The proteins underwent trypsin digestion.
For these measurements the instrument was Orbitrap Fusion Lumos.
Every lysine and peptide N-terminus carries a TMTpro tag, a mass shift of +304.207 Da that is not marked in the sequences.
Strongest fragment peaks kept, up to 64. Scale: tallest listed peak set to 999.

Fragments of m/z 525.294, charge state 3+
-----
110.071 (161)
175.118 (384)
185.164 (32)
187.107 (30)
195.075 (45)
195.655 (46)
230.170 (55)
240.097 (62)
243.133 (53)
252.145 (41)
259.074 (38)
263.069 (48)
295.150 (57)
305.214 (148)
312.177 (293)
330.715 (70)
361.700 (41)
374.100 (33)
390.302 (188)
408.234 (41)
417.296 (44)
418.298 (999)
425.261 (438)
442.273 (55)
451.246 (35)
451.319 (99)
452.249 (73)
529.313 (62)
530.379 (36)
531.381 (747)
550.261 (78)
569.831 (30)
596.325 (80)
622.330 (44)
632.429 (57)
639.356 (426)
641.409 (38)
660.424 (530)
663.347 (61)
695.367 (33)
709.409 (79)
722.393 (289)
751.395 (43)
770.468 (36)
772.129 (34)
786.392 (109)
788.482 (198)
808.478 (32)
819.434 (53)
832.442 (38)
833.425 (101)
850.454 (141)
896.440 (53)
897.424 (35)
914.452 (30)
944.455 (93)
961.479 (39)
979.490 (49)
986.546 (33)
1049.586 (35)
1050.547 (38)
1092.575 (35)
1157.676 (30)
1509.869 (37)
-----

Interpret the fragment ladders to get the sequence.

Precursor m/z 525.294, charge 3+, neutral mass 1572.860 Da.

With water plus a proton (19.018) as the starting point, the y ladder from the C-terminus reads:
y1 175.118: +156.100 = R
y2 312.177: +137.059 = H
y3 425.261: +113.084 = L/I
y5 639.356: +214.095 = a mass that would fit D + V
y6 786.392: +147.036 = M(+15.99)
y7 914.452: +128.060 = Q
Last y ion to whole peptide (MH+): 659.42 = residues left unassigned

b series read N-terminus first; origin at a proton (1.007):
b1 418.298: +417.291 = L/I with the terminal +304.21
b2 531.381: +113.083 = L/I
b3 660.424: +129.043 = E
b4 788.482: +128.058 = Q
b6 1050.547: +262.065 = a mass that would fit D + M(+15.99), or M + M

From b 1050.547, y 639.356 and the neutral mass: 115.03 = D
From b 1050.547, y 425.261 and the neutral mass: 99.07 = V

The assignment is ILEQM[Oxidation]DVIHR, and calculation gives its mass as 1572.862 Da. Note that the steps do not separate L from I.

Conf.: confident, 99%
Labelled peaks: H immonium (110.071); y1 (175.118); int. LE (243.133); int. M[Oxidation]D (263.069); y2-NH3 (295.150); whole tag (305.214); y2 (312.177); a1 (390.302); y3-NH3 (408.234); b1 (418.298); y3 (425.261); b2 (531.381); y5-NH3 (622.330); a3 (632.429); y5 (639.356); b3 (660.424); y6-CH4SO (722.393); b4-H2O (770.468); y6 (786.392); b4 (788.482); y7-CH4SO (850.454); y7-H2O (896.440); y7-NH3 (897.424); y7 (914.452); y8-CH4SO (979.490); b6-CH4SO (986.546); b6 (1050.547); y9-CH4SO (1092.575)